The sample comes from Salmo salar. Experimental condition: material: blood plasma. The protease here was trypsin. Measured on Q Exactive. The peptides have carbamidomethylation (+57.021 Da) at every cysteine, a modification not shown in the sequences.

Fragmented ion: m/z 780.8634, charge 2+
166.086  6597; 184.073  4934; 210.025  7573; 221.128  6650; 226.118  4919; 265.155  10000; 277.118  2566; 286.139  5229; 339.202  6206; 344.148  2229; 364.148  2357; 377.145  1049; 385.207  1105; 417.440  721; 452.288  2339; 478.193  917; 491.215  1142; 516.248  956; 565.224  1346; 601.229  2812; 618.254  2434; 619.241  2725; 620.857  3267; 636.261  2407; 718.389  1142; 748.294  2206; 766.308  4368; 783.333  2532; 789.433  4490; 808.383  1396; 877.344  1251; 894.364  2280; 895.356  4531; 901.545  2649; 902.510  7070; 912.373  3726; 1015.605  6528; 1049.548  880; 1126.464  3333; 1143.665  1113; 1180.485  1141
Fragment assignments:
| m/z | ion |
|---|---|
| 166.086 | y1 +F |
| 265.155 | y2 +V |
| 364.148 | b3 +TFD |
| 478.193 | b4 +N |
| 565.224 | b5 +S |
| 636.261 | b6 +A |
| 783.333 | b7 +F |
| 912.373 | b8 +E |
| 1126.464 | b10 +VD |
| 618.254 | b6-18 |
| 619.241 | b6-17 |
| 766.308 | b7-17 |
| 894.364 | b8-18 |
| 1180.485 | b11-17 |
| 221.128 | a2 |
| 277.118 | int. FE |
| 286.139 | int. VDA |
| 377.145 | int. FDN |
| 385.207 | int. VDAV |
| 491.215 | int. FEVD |
Proposed peptide: TFDNSAFEVDAVVF
Assignment confidence: 99%
Modifications: none | Formula: C72H101N15O24 | Calculated monoisotopic mass: 1559.7144 Da | Precursor mass error: -1.4 ppm | Matched intensity: 48% | Cleavages seen: 9 of 13 | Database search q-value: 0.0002